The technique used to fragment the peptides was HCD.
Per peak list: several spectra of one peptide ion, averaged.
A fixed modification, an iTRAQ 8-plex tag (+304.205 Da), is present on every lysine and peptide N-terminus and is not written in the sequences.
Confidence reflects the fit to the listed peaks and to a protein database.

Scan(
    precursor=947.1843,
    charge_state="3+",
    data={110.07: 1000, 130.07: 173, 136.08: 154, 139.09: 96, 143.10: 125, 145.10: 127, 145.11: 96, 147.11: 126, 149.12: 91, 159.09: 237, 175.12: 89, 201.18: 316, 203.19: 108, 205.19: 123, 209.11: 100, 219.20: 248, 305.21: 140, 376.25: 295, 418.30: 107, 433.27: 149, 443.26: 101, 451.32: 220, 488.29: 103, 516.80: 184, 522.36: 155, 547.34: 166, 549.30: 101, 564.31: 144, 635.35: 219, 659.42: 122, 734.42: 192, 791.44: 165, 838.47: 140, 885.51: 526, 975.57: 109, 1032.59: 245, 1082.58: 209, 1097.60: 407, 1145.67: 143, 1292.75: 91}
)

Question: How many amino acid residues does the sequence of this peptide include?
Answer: The peptide is 22 residues long.

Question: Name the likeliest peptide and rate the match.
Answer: AGMAVGLAGLFIEAHPDPEHAK
Certainty: almost certain, 99%

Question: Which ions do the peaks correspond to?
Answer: [(451.32, "y1 +K"), (522.36, "y2 +A"), (659.42, "y3 +H"), (885.51, "y5 +PE"), (443.26, "y5^2"), (1097.60, "y7 +PD"), (549.30, "y7^2"), (376.25, "b1 +A"), (433.27, "b2 +G"), (564.31, "b3 +M"), (635.35, "b4 +A"), (734.42, "b5 +V"), (791.44, "b6 +G"), (975.57, "b8 +LA"), (1032.59, "b9 +G"), (1145.67, "b10 +L"), (1292.75, "b11 +F"), (209.11, "int(AH)"), (110.07, "imm(H)"), (305.21, "tag ion")]

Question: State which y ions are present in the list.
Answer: y1, y2, y3, y5 and y7.

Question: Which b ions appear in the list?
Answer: b1, b2, b3, b4, b5, b6, b8, b9, b10 and b11.

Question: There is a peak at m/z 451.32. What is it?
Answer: The identity of the m/z 451.32 peak is y1: the last residue (K), charge 1+.